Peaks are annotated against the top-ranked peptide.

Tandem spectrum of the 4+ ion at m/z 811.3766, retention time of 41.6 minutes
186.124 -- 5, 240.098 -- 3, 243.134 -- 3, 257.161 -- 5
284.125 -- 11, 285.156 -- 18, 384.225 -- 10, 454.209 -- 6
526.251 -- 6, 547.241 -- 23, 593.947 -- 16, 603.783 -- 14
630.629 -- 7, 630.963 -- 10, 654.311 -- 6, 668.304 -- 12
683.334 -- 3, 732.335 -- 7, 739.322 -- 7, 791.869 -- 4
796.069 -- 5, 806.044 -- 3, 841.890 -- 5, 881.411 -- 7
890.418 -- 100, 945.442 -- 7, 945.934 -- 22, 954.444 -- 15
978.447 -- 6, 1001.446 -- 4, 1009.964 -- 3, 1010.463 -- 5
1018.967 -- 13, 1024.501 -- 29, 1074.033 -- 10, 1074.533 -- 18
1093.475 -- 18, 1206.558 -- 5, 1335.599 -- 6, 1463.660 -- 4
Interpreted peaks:
243.134,int LE
284.125,int PAD
454.209,b8++
526.251,int PADLE
547.241,b10++
593.947,y16+++
603.783,b11++
654.311,int PADLEQ
668.304,b12++
732.335,b13++
739.322,b6+
841.890,y15++
881.411,y16-H2O++
890.418,y16++
945.442,y17-H2O++
945.934,y17-NH3++
954.444,y17++
978.447,b9+
1009.964,y18-H2O++
1010.463,y18-NH3++
1018.967,y18++
1093.475,b10+
1206.558,b11+
1335.599,b12+
1463.660,b13+
Match: [+43.0058]-NLHMAEAPADLEQPTSSFHVGTC[+57.0215]FANAQR
Confidence in the match: strong
Could also be: nothing close
PTMs: carbamylation on the N-terminus and carbamidomethylation on C23
Molecular formula: C137H208N42O46S2
Theoretical neutral mass: 3241.4669 Da
Precursor error: +3.2 ppm
Share of listed intensity explained: 71%
Measured neutral mass: 3241.477 Da

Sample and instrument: Sample species: Homo sapiens. Experimental condition: clinical group: histologically normal; time: adult; material: heart; extract: SDS-PAGE gel protein fractionation; method: gel fractionation, LTQ Orbitrap Velos; fraction: 06. Digestion protease: trypsin. Fragment ions were generated by HCD.